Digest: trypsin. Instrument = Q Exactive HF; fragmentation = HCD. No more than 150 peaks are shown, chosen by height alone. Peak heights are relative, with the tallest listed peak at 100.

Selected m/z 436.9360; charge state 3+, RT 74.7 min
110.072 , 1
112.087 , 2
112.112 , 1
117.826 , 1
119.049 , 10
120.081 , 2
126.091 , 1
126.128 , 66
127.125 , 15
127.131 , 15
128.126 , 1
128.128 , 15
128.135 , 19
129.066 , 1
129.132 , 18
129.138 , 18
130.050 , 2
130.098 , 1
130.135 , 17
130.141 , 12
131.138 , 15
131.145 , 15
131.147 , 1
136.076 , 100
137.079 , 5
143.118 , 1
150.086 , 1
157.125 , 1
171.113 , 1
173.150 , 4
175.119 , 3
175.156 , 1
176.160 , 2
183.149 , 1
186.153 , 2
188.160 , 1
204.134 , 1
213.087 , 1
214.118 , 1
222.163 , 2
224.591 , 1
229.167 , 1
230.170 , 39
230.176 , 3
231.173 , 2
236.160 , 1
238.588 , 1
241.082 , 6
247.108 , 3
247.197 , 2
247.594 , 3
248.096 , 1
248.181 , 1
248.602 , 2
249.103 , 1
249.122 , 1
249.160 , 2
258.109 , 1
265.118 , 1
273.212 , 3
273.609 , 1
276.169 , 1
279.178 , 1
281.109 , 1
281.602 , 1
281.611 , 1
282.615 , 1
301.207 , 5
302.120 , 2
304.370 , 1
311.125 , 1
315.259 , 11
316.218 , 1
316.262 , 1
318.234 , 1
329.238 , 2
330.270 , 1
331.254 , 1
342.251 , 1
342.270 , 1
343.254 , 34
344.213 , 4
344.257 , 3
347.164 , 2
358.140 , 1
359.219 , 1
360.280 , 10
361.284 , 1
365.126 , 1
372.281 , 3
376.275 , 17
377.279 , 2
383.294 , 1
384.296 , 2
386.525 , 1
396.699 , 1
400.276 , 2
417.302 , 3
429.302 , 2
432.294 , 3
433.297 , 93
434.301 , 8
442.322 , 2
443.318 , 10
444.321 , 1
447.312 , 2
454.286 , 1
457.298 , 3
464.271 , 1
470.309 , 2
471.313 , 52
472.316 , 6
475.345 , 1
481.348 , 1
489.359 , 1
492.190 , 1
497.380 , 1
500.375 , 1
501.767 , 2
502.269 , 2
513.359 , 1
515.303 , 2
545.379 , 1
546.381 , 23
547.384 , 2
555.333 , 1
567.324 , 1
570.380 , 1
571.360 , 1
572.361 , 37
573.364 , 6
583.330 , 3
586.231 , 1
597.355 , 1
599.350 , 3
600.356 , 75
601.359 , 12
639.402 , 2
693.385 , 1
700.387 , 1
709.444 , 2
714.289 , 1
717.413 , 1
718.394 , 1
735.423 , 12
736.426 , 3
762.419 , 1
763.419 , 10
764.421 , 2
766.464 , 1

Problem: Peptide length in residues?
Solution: Number of residues: 7.

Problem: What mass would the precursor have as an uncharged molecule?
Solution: The neutral mass is 1307.786 Da, from (m/z − 1.00728) × 3.

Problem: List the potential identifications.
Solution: [+229.1629]-LQEYLGK[+229.1629] (0.99)

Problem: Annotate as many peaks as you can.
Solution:
- reporter, 126.128
- reporter, 127.125
- reporter, 127.131
- reporter, 128.126
- reporter, 128.128
- reporter, 128.135
- reporter, 129.132
- reporter, 129.138
- reporter, 130.135
- reporter, 130.141
- reporter, 131.138
- reporter, 131.145
- reporter, 131.147
- imm(Y), 136.076
- imm(Y) iso1, 137.079
- int(LG-28), 143.118
- int(LG), 171.113
- whole tag, 230.170
- whole tag iso1, 231.173
- int(QE), 258.109
- a1, 315.259
- a1 iso1, 316.262
- b1, 343.254
- b1 iso1, 344.257
- y1, 376.275
- y1 iso1, 377.279
- y2, 433.297
- y2 iso1, 434.301
- a2, 443.318
- a2 iso1, 444.321
- b2-17, 454.286
- b2, 471.313
- b2 iso1, 472.316
- y3, 546.381
- y3 iso1, 547.384
- a3, 572.361
- a3 iso1, 573.364
- b3-17, 583.330
- b3, 600.356
- b3 iso1, 601.359
- y4, 709.444
- a4, 735.423
- a4 iso1, 736.426
- b4, 763.419
- b4 iso1, 764.421